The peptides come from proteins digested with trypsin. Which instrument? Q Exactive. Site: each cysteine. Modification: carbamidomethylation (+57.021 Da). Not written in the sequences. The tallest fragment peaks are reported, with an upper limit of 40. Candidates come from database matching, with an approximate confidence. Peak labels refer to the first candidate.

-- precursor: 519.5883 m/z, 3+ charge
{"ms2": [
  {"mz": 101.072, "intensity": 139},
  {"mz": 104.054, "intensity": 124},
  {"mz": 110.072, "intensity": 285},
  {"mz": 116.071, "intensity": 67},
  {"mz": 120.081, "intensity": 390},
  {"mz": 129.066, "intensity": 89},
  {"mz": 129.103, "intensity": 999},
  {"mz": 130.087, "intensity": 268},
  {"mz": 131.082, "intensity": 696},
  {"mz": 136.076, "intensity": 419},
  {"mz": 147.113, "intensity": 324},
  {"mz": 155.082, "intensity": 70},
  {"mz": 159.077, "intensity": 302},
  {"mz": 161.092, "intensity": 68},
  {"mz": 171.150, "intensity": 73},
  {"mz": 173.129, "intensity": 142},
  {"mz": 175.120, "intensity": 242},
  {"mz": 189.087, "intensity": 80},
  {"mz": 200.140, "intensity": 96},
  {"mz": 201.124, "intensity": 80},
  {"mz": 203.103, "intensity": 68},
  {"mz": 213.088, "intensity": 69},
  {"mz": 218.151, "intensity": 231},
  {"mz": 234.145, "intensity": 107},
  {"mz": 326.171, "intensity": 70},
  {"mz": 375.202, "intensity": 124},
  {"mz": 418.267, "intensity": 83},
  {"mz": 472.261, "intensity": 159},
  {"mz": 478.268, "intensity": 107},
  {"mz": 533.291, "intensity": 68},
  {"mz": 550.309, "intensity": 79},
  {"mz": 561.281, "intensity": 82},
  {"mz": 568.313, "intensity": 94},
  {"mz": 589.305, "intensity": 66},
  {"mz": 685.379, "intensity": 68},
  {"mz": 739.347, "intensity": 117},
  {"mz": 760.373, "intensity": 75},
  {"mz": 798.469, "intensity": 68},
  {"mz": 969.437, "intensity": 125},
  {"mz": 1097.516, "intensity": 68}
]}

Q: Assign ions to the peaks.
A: y1+ +K 147.113, y2+ +A 218.151, y4+ +TV 418.267, y5+ +D 533.291, y8+ +ECF 969.437, b2+ +SA 159.077, y1-H2O+ 129.103, y1-NH3+ 130.087, y2-H2O+ 200.140, y2-NH3+ 201.124, a2+ 131.082, imm(F) 120.081

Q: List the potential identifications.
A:
1. SATSIKECFDTVAK (90%)

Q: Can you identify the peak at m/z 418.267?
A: mz=418.267; ion=y4+; description=the last 4 residues (TVAK), charge 1+

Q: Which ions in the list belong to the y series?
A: y1, y2, y4, y5 and y8.

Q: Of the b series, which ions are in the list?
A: b2.

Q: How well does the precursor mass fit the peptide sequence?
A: By calculation the m/z is 519.5923, which means an error of -7.8 ppm.